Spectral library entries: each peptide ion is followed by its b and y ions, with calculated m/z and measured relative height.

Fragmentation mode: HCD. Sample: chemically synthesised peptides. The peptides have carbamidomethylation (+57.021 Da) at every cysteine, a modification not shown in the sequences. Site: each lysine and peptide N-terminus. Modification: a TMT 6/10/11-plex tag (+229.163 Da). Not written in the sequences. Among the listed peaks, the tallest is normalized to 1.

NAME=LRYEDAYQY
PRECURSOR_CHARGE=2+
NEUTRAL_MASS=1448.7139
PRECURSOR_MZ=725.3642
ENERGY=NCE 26
Peak m/z | intensity | label
:--- | :--- | :---
182.081 | 0.040 | y1
310.140 | 0.070 | y2
396.234 | 0.030 | b4^2
453.748 | 0.380 | b5^2
473.203 | 0.010 | y3
489.266 | 0.080 | b6^2
570.798 | 0.210 | b7^2
634.827 | 1.000 | b8^2
791.461 | 0.030 | b4
906.488 | 0.120 | b5
977.525 | 0.120 | b6
1107.474 | 0.020 | y8
1140.589 | 0.330 | b7
1268.647 | 0.060 | b8

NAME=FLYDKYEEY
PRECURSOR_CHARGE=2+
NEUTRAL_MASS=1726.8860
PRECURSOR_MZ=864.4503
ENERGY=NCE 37
Peak m/z | intensity | label
:--- | :--- | :---
182.081 | 0.020 | y1
377.239 | 0.750 | b1
490.323 | 0.490 | b2
563.339 | 0.210 | b5^2
644.871 | 0.140 | b6^2
653.386 | 0.220 | b3
709.392 | 0.340 | b7^2
768.413 | 1.000 | b4
773.913 | 0.210 | b8^2
960.488 | 0.520 | y5
1075.515 | 0.180 | y6
1125.671 | 0.020 | b5
1238.578 | 0.200 | y7
1351.662 | 0.180 | y8

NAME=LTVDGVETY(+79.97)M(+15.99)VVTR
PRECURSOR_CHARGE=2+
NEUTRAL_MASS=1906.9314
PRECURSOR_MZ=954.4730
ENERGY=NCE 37
Peak m/z | intensity | label
:--- | :--- | :---
175.119 | 0.460 | y1
276.167 | 0.220 | y2
343.254 | 0.640 | b1
375.235 | 0.110 | y3
444.302 | 0.490 | b2
474.303 | 0.080 | y4
543.370 | 0.230 | b3
658.397 | 1.000 | b4
715.419 | 0.240 | b5
814.487 | 0.300 | b6
943.530 | 0.270 | b7
965.416 | 0.030 | y7
1044.578 | 0.100 | b8
1250.549 | 0.070 | y10
1287.607 | 0.040 | b9

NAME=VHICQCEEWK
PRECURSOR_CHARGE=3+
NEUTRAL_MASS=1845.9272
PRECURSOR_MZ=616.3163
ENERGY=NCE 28
Peak m/z | intensity | label
:--- | :--- | :---
233.652 | 0.030 | b2^2
281.681 | 0.040 | y2^2
290.194 | 0.060 | b3^2
329.239 | 0.070 | b1
370.210 | 0.390 | b4^2
376.276 | 0.750 | y1
434.239 | 0.480 | b5^2
466.298 | 0.490 | b2
490.739 | 0.070 | y5^2
514.254 | 0.440 | b6^2
554.768 | 0.050 | y6^2
562.355 | 1.000 | y2
578.776 | 0.550 | b7^2
579.382 | 0.410 | b3
634.784 | 0.190 | y7^2
643.297 | 0.810 | b8^2
691.398 | 0.660 | y3
736.337 | 0.080 | b9^2
739.412 | 0.220 | b4
759.855 | 0.030 | y9^2
820.440 | 0.400 | y4
867.471 | 0.180 | b5
980.471 | 0.260 | y5
1027.501 | 0.020 | b6
1108.529 | 0.080 | y6
1156.544 | 0.020 | b7
1285.587 | 0.030 | b8

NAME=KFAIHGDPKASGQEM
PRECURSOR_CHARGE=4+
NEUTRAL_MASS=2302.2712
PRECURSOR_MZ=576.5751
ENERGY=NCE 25
Peak m/z | intensity | label
:--- | :--- | :---
150.058 | 0.250 | y1
279.101 | 0.100 | y2
352.564 | 0.060 | b5^3
409.913 | 0.670 | b7^3
459.812 | 0.070 | b4^2
528.342 | 0.200 | b5^2
538.784 | 0.140 | y8^2
551.213 | 0.050 | y5
561.350 | 0.870 | b9^3
585.029 | 0.630 | b10^3
614.040 | 0.390 | b11^3
614.366 | 0.750 | b7^2
622.250 | 0.060 | y6
633.047 | 0.330 | b12^3
675.733 | 1.000 | b13^3
718.747 | 0.730 | b14^3
1076.561 | 0.060 | y8

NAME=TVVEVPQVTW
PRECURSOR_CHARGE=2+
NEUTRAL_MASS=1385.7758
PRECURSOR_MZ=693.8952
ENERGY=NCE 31
Peak m/z | intensity | label
:--- | :--- | :---
205.097 | 0.100 | y1
306.145 | 0.190 | y2
331.218 | 0.020 | b1
430.286 | 0.040 | b2
529.355 | 0.060 | b3
630.325 | 0.050 | y5
658.397 | 0.470 | b4
757.466 | 1.000 | b5
854.518 | 0.010 | b6
982.577 | 0.260 | b7
1081.646 | 0.100 | b8
1182.693 | 0.020 | b9

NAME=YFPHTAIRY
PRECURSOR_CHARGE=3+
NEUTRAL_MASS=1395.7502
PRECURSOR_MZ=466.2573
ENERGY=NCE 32
Peak m/z | intensity | label
:--- | :--- | :---
182.081 | 0.010 | y1
338.182 | 0.010 | y2
380.709 | 0.020 | y6^2
387.710 | 0.070 | b4^2
393.234 | 0.250 | b1
429.235 | 0.030 | y7^2
438.234 | 0.050 | b5^2
451.266 | 0.050 | y3
473.753 | 0.010 | b6^2
522.303 | 0.200 | y4
540.302 | 1.000 | b2
623.351 | 0.550 | y5
637.355 | 0.080 | b3
760.410 | 0.130 | y6
857.463 | 0.050 | y7

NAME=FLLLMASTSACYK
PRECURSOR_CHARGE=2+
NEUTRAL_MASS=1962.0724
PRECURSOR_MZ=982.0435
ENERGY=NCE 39
Peak m/z | intensity | label
:--- | :--- | :---
376.276 | 0.890 | y1
377.239 | 0.770 | b1
490.323 | 1.000 | b2
539.339 | 0.260 | y2
603.407 | 0.990 | b3
699.370 | 0.250 | y3
716.491 | 0.880 | b4
770.407 | 0.180 | y4
847.531 | 0.330 | b5
857.439 | 0.210 | y5
918.568 | 0.260 | b6
958.487 | 0.120 | y6
1045.519 | 0.240 | y7
1116.556 | 0.280 | y8
1360.680 | 0.160 | y10
1473.764 | 0.120 | y11

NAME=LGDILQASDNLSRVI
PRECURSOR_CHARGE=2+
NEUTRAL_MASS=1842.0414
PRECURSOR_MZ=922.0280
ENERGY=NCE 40
Peak m/z | intensity | label
:--- | :--- | :---
231.170 | 0.060 | y2
343.254 | 0.190 | b1
387.271 | 0.040 | y3
400.276 | 0.080 | b2
474.303 | 0.060 | y4
515.303 | 1.000 | b3
587.388 | 0.040 | y5
628.387 | 0.330 | b4
701.430 | 0.560 | y6
741.471 | 0.250 | b5
806.946 | 0.070 | b13^2
816.457 | 0.050 | y7
869.529 | 0.180 | b6
903.489 | 0.040 | y8
940.567 | 0.080 | b7
974.527 | 0.060 | y9
1027.599 | 0.020 | b8
1102.585 | 0.060 | y10
1142.625 | 0.080 | b9
1215.669 | 0.090 | y11
1256.668 | 0.040 | b10
1328.753 | 0.120 | y12
1443.780 | 0.010 | y13
1500.802 | 0.030 | y14

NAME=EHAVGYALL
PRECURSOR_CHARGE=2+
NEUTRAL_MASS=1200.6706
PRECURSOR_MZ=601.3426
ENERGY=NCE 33
Peak m/z | intensity | label
:--- | :--- | :---
132.102 | 0.020 | y1
245.186 | 0.140 | y2
333.692 | 0.190 | b4^2
359.213 | 0.020 | b1
362.203 | 0.780 | b5^2
443.735 | 0.910 | b6^2
479.253 | 1.000 | b7^2
496.272 | 0.100 | b2
535.795 | 0.030 | b8^2
536.308 | 0.020 | y5
567.309 | 0.150 | b3
666.377 | 0.120 | b4
723.399 | 0.150 | b5
886.462 | 0.090 | b6
957.499 | 0.150 | b7
1070.583 | 0.010 | b8

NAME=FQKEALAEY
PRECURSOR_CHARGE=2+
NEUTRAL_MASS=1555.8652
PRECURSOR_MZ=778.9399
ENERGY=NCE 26
Peak m/z | intensity | label
:--- | :--- | :---
377.239 | 0.040 | b1
496.302 | 0.120 | b4^2
505.297 | 0.030 | b2
531.821 | 0.190 | b5^2
588.363 | 0.480 | b6^2
623.882 | 0.520 | b7^2
688.403 | 1.000 | b8^2
862.555 | 0.010 | b3
1052.583 | 0.020 | y7
1062.635 | 0.030 | b5
1175.719 | 0.030 | b6
1180.641 | 0.040 | y8
1246.756 | 0.020 | b7

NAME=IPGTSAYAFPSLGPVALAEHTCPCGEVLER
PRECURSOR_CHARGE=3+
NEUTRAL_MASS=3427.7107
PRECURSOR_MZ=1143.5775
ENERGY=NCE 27
Peak m/z | intensity | label
:--- | :--- | :---
175.119 | 0.120 | y1
304.162 | 0.030 | y2
343.254 | 1.000 | b1
417.246 | 0.060 | y3
516.314 | 0.070 | y4
598.376 | 0.030 | b4
679.303 | 0.220 | y11^2
685.408 | 0.030 | b5
702.378 | 0.040 | y6
743.824 | 0.050 | y12^2
756.445 | 0.090 | b6
779.343 | 0.060 | y13^2
835.885 | 0.050 | y14^2
871.403 | 0.060 | y15^2
919.509 | 0.080 | b7
959.461 | 0.200 | y8
969.464 | 0.160 | y17^2
990.546 | 0.190 | b8
997.975 | 0.130 | y18^2
1054.517 | 0.040 | y19^2
1105.096 | 0.120 | b20^2
1119.492 | 0.160 | y9
1137.614 | 0.780 | b9
1146.559 | 0.290 | y21^2
1155.620 | 0.090 | b21^2
1220.093 | 0.040 | y22^2
1220.540 | 0.220 | y10
1235.635 | 0.090 | b22^2
1255.612 | 0.030 | y23^2
1321.699 | 0.030 | b11
1357.599 | 0.090 | y11
1434.783 | 0.050 | b12
1486.641 | 0.050 | y12
1491.804 | 0.050 | b13
1543.739 | 0.150 | y29^2
1557.678 | 0.060 | y13
1670.762 | 0.030 | y14
1741.800 | 0.020 | y15

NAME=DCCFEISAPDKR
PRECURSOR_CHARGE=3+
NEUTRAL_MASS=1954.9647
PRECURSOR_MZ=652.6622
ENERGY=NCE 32
Peak m/z | intensity | label
:--- | :--- | :---
175.119 | 0.180 | y1
266.692 | 1.000 | y2^2
345.197 | 0.110 | b1
372.732 | 0.150 | y4^2
408.250 | 0.050 | y5^2
451.766 | 0.090 | y6^2
505.228 | 0.040 | b2
508.309 | 0.390 | y7^2
532.377 | 0.110 | y2
572.830 | 0.040 | y8^2
646.364 | 0.150 | y9^2
665.258 | 0.170 | b3
726.379 | 0.060 | y10^2
744.457 | 0.160 | y4
806.395 | 0.220 | y11^2
812.327 | 0.150 | b4
815.494 | 0.080 | y5
902.526 | 0.140 | y6
941.369 | 0.560 | b5
1015.610 | 0.050 | y7
1054.453 | 0.120 | b6
1141.486 | 0.100 | b7
1212.523 | 0.090 | b8
1424.602 | 0.230 | b10

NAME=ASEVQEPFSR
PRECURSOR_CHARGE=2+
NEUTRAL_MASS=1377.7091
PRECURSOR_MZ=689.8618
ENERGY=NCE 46
Peak m/z | intensity | label
:--- | :--- | :---
175.119 | 0.420 | y1
262.151 | 0.110 | y2
301.207 | 0.250 | b1
388.239 | 0.200 | b2
409.219 | 0.030 | y3
506.272 | 0.600 | y4
517.282 | 1.000 | b3
616.350 | 0.470 | b4
635.315 | 0.030 | y5
744.409 | 0.300 | b5
763.373 | 0.030 | y6
862.442 | 0.070 | y7
873.452 | 0.130 | b6
991.484 | 0.010 | y8
1078.516 | 0.030 | y9